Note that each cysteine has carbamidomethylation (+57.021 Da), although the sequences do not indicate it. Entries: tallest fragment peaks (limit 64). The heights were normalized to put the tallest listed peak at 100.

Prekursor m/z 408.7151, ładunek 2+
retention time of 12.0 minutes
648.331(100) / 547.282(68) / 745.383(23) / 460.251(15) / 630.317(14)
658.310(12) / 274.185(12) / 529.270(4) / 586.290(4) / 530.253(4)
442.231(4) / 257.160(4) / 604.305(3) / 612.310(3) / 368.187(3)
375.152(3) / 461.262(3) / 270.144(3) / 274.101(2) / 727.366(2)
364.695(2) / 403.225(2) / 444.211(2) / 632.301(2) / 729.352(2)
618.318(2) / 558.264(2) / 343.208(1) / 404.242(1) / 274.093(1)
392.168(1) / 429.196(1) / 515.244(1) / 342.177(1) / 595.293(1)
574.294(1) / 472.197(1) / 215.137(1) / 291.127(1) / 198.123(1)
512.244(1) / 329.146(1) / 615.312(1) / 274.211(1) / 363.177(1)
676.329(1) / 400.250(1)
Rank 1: APTSGEVR
Assignment confidence: 99%
Lower-ranked matches: n/a
Mods: none
Calculated monoisotopic mass: 815.4137 Da
Error: +2.3 ppm
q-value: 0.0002
Protein's organism: Caulobacter vibrioides
Residues the ladder does not order: V7-R8
Annotation: 274.185 (y2), 403.225 (y3), 460.251 (y4), 547.282 (y5), 648.331 (y6), 745.383 (y7), 270.144 (b3), 257.160 (y2-NH3), 529.270 (y5-H2O), 530.253 (y5-NH3), 630.317 (y6-H2O), 727.366 (y7-H2O), 274.101 (internal SGE), 375.152 (internal TSGE)

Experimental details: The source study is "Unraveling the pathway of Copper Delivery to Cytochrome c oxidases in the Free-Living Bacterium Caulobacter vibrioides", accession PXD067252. The sample derives from Caulobacter vibrioides NA1000. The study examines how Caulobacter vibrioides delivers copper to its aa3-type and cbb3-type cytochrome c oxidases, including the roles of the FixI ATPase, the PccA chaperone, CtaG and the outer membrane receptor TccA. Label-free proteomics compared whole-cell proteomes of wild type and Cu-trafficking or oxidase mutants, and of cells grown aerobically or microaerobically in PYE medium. The sample: strain: NA1000; material: whole cells. Digestion was done with trypsin. MS/MS acquired on timsTOF Pro.